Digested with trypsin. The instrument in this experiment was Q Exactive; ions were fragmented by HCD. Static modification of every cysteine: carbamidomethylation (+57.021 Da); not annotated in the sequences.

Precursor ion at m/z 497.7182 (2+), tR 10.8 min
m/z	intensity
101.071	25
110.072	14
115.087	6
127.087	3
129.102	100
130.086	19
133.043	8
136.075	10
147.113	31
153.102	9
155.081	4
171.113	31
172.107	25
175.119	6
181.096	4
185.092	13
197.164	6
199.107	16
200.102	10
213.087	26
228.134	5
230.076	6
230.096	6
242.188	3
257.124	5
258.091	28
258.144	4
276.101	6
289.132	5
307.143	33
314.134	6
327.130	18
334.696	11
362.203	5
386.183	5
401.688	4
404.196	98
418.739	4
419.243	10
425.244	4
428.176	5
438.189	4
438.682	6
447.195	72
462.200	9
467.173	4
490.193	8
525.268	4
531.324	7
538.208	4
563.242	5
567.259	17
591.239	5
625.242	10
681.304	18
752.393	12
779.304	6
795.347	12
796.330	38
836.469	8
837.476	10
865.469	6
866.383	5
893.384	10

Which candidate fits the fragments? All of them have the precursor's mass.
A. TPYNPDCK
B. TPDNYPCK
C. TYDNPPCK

Candidate B: TPDNYPCK. b and y ions matched to peaks: 6 for A, 12 for B and 6 for C.

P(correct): 0.99
What each peak is: 129.102 y1-H2O, 130.086 y1-NH3, 133.043 immonium C(cam), 136.075 immonium Y, 147.113 y1, 171.113 a2, 181.096 b2-H2O, 185.092 internal-PD-CO, 199.107 b2, 213.087 internal-PD, 230.076 internal-DN, 230.096 internal-PC-CO, 258.091 internal-PC, 289.132 y2-H2O, 307.143 y2, 314.134 b3, 327.130 internal-PDN, 386.183 y3-H2O, 404.196 y3, 428.176 b4, 438.189 y7-H2O^2, 438.682 y7-NH3^2, 447.195 y7^2, 490.193 internal-PDNY, 563.242 a5, 567.259 y4, 591.239 b5, 681.304 y5, 779.304 y6-NH3, 796.330 y6, 893.384 y7